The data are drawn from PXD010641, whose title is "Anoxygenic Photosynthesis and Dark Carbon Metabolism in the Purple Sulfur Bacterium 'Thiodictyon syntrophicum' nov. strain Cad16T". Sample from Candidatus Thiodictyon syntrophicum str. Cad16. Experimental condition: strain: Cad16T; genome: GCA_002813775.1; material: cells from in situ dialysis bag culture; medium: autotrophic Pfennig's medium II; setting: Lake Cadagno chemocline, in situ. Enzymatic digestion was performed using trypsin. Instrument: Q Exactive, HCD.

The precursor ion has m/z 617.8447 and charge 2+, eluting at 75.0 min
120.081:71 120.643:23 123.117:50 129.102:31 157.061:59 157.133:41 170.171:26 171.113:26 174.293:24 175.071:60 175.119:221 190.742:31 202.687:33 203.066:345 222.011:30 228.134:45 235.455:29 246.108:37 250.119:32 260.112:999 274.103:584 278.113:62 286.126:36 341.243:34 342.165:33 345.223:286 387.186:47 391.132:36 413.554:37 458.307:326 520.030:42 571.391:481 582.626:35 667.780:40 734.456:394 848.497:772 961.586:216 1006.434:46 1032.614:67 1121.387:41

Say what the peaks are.
mz,ion
175.119,y1 +R
345.223,y3 +AV
458.307,y4 +I
571.391,y5 +L
734.456,y6 +Y
848.497,y7 +N
961.586,y8 +L
1032.614,y9 +A
203.066,b2 +SD
274.103,b3 +A
387.186,b4 +L
175.071,a2
246.108,a3
171.113,internal-AV
228.134,internal-LN
250.119,internal-NY-CO
278.113,internal-NY

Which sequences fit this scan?
- SDALNYLIAVR: 99%

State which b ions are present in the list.
b2, b3 and b4.

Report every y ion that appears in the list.
y1, y3, y4, y5, y6, y7, y8 and y9.

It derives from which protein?
Carboxymuconolactone decarboxylase (THSYN_19860, A0A2K8UBM1), residues 2 to 12.